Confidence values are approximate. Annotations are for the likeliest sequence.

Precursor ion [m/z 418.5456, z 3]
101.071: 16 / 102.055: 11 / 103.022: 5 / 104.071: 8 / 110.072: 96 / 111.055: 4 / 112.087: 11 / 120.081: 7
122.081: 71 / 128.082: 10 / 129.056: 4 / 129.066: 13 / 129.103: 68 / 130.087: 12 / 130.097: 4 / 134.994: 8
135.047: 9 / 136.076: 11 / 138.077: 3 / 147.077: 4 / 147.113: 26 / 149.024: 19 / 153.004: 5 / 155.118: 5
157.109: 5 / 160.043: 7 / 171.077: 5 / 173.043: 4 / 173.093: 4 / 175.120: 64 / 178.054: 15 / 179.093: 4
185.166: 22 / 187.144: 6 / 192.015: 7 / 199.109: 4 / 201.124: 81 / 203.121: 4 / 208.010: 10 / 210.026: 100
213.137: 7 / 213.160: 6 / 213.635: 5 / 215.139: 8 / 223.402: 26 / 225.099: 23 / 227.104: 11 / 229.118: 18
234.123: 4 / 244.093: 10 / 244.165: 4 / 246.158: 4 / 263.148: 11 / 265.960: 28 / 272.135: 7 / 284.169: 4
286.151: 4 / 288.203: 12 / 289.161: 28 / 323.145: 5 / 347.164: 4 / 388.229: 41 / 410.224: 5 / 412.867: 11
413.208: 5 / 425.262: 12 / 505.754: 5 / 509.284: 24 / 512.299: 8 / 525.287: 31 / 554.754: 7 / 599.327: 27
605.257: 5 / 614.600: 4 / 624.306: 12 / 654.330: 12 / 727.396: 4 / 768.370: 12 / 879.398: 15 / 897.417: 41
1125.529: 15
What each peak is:
  175.120 y1 +R
  289.161 y2 +N
  388.229 y3 +V
  525.287 y4 +H
  263.148 y4 2+
  654.330 y5 +E
  768.370 y6 +N
  897.417 y7 +E
  505.754 y8 2+ +I
  1125.529 y9 +D
  157.109 y1-H2O
  272.135 y2-NH3
  879.398 y7-H2O
  554.754 y9-NH3 2+
  227.104 b2-NH3
  412.867 precursor-NH3 3+
  102.055 imm. E
  110.072 imm. H
  112.087 imm. R-NH3
Top hit: KDIENEHVNR, 99%
PTMs: none | Chemical formula: C51H84N18O19 | Precursor error: -0.8 ppm | Explained intensity: 33% | Backbone bonds with an ion: 9 of 9 | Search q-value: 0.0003 | Protein's organism: Saccharomyces cerevisiae | Observed mass: 1252.615 Da

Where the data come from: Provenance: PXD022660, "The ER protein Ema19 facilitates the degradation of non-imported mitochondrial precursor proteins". The study covers Chlamydomonas reinhardtii and Saccharomyces cerevisiae. Conditions of this sample: material: cell lysate; medium: full medium with 2% glucose; extract: GFP-Trap co-immunoprecipitation, on-bead tryptic digest. Cleaved with trypsin. The experiment used Q Exactive HF as its mass spectrometer. Where isotope peaks gave a fragment's charge, it was converted to its singly charged m/z.